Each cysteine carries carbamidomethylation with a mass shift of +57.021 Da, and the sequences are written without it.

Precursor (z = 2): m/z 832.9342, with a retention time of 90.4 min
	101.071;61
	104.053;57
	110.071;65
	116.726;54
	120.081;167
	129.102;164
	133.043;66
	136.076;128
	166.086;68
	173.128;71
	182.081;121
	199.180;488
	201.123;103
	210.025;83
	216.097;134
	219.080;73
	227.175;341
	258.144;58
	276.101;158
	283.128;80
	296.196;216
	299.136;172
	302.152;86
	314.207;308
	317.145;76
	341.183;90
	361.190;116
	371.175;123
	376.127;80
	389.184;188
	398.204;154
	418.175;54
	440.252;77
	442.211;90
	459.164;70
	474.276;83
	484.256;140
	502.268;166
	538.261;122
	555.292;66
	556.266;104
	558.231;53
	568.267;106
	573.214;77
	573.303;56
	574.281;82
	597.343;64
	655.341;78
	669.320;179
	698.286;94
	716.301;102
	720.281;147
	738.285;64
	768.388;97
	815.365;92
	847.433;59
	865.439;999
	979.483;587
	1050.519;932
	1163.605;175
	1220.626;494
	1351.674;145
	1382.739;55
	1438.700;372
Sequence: LLSMGIANPVTRETY
Confidence: 99%
Lower-ranked matches: n/a
Modifications: none | Formula: C73H121N19O23S | Backbone bonds with an ion: 12 of 14 | Taxon: Homo sapiens | Precursor neutral mass: 1663.854 Da | Order taken from the database: R12-E13
Assigned peaks: imm(M) at 104.053, imm(Y) at 136.076, int(LS-CO) at 173.128, y1 at 182.081, a2 at 199.180, int(LS) at 201.123, int(SM) at 219.080, b2 at 227.175, int(SMG) at 276.101, y2 at 283.128, b3-H2O at 296.196, int(MGI) at 302.152, b3 at 314.207, int(LSMG) at 389.184, a5 at 474.276, b5-H2O at 484.256, b5 at 502.268, y4 at 568.267, y10-H2O^2 at 573.303, b6-H2O at 597.343, y5 at 669.320, y6 at 768.388, y7-H2O at 847.433, y7 at 865.439, y8 at 979.483, y9 at 1050.519, y10 at 1163.605, y11 at 1220.626, y12 at 1351.674, b13 at 1382.739, y13 at 1438.700

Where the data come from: The sample was obtained from Homo sapiens. Digestion enzyme: chymotrypsin. Setup: Q Exactive Plus, HCD.